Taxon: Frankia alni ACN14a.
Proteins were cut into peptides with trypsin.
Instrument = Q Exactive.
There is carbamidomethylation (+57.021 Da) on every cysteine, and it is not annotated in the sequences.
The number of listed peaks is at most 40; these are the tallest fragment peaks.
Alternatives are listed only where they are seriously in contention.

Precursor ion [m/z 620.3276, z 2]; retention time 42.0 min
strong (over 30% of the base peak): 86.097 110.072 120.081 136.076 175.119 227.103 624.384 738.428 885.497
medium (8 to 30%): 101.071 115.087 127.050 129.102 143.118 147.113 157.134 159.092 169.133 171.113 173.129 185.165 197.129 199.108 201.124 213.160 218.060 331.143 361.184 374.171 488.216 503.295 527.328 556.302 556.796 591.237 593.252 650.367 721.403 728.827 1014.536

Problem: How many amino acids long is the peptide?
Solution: Number of residues: 12.

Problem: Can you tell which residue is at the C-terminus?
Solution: R = arginine.

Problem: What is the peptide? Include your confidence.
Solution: GAPEFNPPALAR
Estimated confidence: very strong
Could also be: none in contention

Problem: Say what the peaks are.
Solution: y1 175.119, y5 527.328, y6 624.384, y7 738.428, y8 885.497, y9 1014.536, y10²⁺ 556.302, y7-NH3 721.403, a2 101.071, internal PE-CO 199.108, internal PE 227.103, internal PEF 374.171, internal PEFN 488.216, imm. L/I 86.097, imm. F 120.081

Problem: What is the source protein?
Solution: Aldo/keto reductase (FRAAL0602, Q0RT27), residues 230 to 241.

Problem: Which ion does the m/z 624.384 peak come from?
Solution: Assignment for m/z 624.384: y6, i.e. the last 6 residues (PPALAR), charge 1+.